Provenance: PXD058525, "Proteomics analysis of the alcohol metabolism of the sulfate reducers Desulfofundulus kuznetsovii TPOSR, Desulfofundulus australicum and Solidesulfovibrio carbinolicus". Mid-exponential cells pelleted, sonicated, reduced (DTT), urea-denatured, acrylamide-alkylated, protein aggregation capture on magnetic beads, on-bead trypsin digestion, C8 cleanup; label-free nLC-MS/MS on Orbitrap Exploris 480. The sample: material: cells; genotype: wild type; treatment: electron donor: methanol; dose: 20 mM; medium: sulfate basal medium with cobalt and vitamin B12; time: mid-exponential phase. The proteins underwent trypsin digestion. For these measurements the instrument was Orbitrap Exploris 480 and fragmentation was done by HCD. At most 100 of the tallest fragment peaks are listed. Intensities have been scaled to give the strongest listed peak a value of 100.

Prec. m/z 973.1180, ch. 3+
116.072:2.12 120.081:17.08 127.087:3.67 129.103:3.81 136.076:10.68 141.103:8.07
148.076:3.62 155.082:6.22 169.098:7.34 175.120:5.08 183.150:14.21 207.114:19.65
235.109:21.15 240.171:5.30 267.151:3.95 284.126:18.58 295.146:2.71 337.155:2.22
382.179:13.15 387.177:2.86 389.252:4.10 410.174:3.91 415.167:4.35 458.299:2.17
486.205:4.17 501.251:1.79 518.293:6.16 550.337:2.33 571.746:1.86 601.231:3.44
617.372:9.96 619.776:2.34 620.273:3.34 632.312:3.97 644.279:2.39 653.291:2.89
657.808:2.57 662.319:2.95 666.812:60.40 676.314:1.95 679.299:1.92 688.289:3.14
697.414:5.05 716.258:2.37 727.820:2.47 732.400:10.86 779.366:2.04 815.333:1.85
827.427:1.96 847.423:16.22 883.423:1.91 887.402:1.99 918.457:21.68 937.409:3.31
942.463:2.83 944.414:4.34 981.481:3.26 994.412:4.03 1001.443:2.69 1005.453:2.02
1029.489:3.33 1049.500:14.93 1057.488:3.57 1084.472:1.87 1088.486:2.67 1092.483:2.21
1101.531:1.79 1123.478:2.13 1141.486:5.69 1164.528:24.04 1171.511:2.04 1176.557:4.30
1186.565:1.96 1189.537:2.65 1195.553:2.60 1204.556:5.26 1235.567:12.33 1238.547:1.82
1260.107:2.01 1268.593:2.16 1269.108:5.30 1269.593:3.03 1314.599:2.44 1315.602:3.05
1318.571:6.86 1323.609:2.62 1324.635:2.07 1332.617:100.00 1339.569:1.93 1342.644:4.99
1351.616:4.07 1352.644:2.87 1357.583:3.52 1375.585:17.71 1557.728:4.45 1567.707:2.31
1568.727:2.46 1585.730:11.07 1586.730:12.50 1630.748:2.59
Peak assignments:
ion	m/z
y1	175.12
y3	389.25
y4	518.29
y5	617.37
y6	732.40
y7	847.42
y8	918.46
y9	1049.50
y10	1164.53
y11	1235.57
y12	1332.62
y12(2+)	666.81
y24(2+)	1268.59
b2	235.11
b3	382.18
b5	644.28
b7	887.40
b8	944.41
b9	1001.44
b10	1088.49
b11	1189.54
b12	1318.57
b13	1375.59
b13(2+)	688.29
b15	1585.73
y12-H2O	1314.60
y12-NH3	1315.60
y12-H2O(2+)	657.81
b11-H2O	1171.51
b13-H2O	1357.58
b13-H2O(2+)	679.30
b14-H2O(2+)	727.82
b15-H2O	1567.71
b15-NH3	1568.73
b21-H2O(2+)	1084.47
a2	207.11
a15	1557.73
internal GP-CO	127.09
internal PA-CO	141.10
internal GP	155.08
internal PA	169.10
internal FF-CO	267.15
internal EGP	284.13
internal FF	295.15
internal FFD	410.17
internal PADM	415.17
internal PADMA	486.21
internal PADMAD	601.23
imm. F	120.08
imm. Y	136.08
b15 M+1	1586.73
Plausible peptides:
* AYFFDDKGGSTEGPIPADMADDVETLR - 0.99
Error: +6.8 ppm
Explained intensity: 77%
Measured neutral mass: 2916.332 Da
Residues the ladder does not order: A1-Y2, F4-D5, D6-K7, P14-I15, T25-L26